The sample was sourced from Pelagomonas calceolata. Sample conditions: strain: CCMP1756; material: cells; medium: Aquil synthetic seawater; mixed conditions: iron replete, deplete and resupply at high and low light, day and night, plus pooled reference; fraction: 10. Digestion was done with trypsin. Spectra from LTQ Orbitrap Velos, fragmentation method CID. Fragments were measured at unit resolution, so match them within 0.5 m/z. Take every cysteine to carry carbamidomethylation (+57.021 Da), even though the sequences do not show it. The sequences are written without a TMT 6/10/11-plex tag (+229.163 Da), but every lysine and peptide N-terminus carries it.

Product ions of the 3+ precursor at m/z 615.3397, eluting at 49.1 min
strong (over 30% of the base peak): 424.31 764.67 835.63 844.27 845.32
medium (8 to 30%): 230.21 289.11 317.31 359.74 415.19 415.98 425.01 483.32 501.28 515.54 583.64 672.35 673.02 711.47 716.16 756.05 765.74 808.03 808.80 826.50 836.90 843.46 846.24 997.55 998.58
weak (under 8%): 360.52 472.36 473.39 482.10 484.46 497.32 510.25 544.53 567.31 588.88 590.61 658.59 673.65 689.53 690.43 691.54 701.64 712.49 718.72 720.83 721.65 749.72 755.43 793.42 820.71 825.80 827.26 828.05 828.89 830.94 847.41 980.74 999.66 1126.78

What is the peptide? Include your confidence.
SPSPLNGDEWKR - firm

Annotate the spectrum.
a1 289.11, b1 317.31, y3 2+ 359.74, y4 2+ 424.31, a3 473.39, b3-H2O 483.32, b3-H2O isotope 484.46, b3 501.28, y7 2+ 567.31, y9 2+ 672.35, b5 711.47, b5 isotope 712.49, y10 2+ 716.16, y11 2+ 764.67, b11-H2O 2+ 826.50, b11 2+ 835.63, b8 997.55, b8 isotope 998.58, b9 1126.78